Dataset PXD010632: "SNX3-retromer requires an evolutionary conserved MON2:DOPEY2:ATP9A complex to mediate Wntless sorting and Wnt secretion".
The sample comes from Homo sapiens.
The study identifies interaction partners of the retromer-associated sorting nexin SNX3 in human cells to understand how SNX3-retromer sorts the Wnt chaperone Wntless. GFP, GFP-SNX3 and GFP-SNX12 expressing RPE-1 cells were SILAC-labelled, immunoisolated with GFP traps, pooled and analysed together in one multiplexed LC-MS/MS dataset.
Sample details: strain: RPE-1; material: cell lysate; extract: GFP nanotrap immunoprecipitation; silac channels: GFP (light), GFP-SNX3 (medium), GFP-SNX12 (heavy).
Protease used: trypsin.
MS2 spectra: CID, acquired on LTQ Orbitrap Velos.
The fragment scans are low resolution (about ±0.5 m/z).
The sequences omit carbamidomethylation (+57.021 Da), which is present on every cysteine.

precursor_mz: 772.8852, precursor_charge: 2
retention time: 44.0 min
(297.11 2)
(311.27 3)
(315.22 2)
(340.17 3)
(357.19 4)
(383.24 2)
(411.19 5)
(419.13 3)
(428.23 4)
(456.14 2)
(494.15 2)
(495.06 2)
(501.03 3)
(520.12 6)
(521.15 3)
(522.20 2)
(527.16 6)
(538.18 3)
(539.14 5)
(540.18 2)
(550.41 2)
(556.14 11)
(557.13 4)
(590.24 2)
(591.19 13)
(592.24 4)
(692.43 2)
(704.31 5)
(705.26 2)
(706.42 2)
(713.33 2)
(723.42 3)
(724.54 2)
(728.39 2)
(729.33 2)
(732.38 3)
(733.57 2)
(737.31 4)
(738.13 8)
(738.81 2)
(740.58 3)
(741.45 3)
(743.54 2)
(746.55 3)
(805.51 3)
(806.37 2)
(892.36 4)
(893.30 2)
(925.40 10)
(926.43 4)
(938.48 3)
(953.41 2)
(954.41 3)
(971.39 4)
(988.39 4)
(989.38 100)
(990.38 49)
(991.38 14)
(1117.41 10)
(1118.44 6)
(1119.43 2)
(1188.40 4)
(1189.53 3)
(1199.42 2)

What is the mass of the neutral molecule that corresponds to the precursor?
Taking the proton mass 1.00728 off the m/z and then multiplying by 2 gives 1543.756 Da.

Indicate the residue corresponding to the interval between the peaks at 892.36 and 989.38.
Observed difference: 97.02. Matching residue: proline (P). Residue mass: 97.05.

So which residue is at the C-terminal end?
It is arginine (R).

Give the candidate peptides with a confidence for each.
- LNEAQPSTIATSM[+15.9949]R[+10.0083] (confidence 0.99)

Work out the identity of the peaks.
340.17 [b3-NH3], 357.19 [b3], 411.19 [b4-NH3], 419.13 [y3], 428.23 [b4], 520.12 [y4], 521.15 [y4 M+1], 538.18 [b5-H2O], 539.14 [b5-NH3], 540.18 [b5-NH3 M+1], 556.14 [b5], 557.13 [b5 M+1], 591.19 [y5], 592.24 [y5 M+1], 704.31 [y6], 705.26 [y6 M+1], 892.36 [y8], 893.30 [y8 M+1], 954.41 [b9], 971.39 [y9-H2O], 989.38 [y9], 990.38 [y9 M+1], 1117.41 [y10], 1118.44 [y10 M+1], 1188.40 [y11], 1189.53 [y11 M+1]